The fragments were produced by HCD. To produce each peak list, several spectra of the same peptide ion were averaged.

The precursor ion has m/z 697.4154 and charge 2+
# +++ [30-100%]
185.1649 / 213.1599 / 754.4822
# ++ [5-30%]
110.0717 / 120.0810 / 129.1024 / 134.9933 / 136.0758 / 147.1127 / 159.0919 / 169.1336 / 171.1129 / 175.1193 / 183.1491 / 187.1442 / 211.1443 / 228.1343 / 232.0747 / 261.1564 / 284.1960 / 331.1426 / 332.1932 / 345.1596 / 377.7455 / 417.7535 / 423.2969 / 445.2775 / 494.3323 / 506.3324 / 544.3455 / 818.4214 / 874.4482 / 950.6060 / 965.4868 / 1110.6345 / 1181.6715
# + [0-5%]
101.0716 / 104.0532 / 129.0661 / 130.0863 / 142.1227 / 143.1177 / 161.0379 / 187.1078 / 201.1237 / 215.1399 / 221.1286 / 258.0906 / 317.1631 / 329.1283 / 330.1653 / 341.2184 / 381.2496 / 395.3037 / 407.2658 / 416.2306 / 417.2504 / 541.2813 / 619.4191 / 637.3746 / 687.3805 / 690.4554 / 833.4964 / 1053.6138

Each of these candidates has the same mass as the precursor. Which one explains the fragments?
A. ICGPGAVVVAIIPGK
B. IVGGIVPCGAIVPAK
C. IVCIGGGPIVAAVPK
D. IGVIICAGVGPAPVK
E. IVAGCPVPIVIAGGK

E. b and y ion matches: 1 for A, 3 for B, 3 for C, 2 for D and 15 for E.

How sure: 99%
Peak labels: {"y1": 147.1127, "y3": 261.1564, "y4": 332.1932, "y5": 445.2775, "y6": 544.3455, "y8": 754.4822, "y8^2": 377.7455, "y10": 950.6060, "y11": 1053.6138, "y12": 1110.6345, "y13": 1181.6715, "b2": 213.1599, "b3": 284.1960, "b4": 341.2184, "b6": 541.2813, "y1-H2O": 129.1024, "y1-NH3": 130.0863, "y2-NH3": 187.1078, "a2": 185.1649, "internal AG-CO": 101.0716, "internal AG": 129.0661, "internal VA-CO": 143.1177, "internal GC": 161.0379, "internal VA": 171.1129, "internal PI-CO": 183.1491, "internal PI": 211.1443, "internal VAG": 228.1343, "internal AGC": 232.0747, "internal GCP": 258.0906, "internal AGCP": 329.1283, "internal VAGC": 331.1426, "internal PVPI": 407.2658, "internal PIVI": 423.2969, "internal PIVIA": 494.3323, "internal PVPIV": 506.3324, "internal PVPIVI": 619.4191}